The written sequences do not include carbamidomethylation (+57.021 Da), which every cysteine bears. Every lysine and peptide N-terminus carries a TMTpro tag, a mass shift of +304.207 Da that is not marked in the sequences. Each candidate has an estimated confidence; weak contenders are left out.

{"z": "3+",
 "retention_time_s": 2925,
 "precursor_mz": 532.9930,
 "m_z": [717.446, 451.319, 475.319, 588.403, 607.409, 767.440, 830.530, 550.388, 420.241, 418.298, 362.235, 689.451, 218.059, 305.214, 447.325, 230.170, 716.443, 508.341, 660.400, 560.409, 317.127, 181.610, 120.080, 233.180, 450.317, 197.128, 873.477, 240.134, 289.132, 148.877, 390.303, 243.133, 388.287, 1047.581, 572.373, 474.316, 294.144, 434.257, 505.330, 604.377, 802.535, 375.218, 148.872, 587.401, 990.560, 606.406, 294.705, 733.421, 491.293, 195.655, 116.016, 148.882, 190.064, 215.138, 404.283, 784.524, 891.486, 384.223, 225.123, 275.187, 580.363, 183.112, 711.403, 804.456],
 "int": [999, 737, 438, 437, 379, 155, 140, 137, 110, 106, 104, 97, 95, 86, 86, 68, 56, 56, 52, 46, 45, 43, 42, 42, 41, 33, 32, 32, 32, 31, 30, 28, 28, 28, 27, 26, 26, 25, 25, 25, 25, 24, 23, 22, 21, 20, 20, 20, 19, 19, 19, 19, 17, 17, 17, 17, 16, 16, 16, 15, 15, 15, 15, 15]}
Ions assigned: 717.446 b4, 451.319 y1, 475.319 b2, 588.403 b3, 607.409 y3, 767.440 y4, 830.530 b5, 550.388 y2, 362.235 b1, 689.451 a4, 218.059 int(CG), 305.214 tag ion, 447.325 a2, 560.409 a3, 317.127 int(CGV), 243.133 int(LE), 1047.581 b7, 802.535 a5, 990.560 b6, 190.064 int(CG-CO), 215.138 int(LE-CO), 384.223 y4++, 225.123 int(LE-H2O)
Call: GLLEICGVK (confidence 99%)
Mods: only the fixed ones
Chemical formula: C59[13C]14H127N13[15N]4O19S
Intensity explained: 76%
Bonds covered: 8 of 8
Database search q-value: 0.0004
Protein: Prostaglandin reductase 1 (PTGR1, Q14914)
Species: Homo sapiens
Measured neutral mass: 1595.957 Da
Order not shown by the fragments: none

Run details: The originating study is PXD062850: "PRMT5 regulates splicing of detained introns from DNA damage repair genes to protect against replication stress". Taxon: Homo sapiens. The sample: material: Merkel cell carcinoma cells. Enzymatic digestion was performed using trypsin. Spectra were recorded on Orbitrap Eclipse using HCD fragmentation.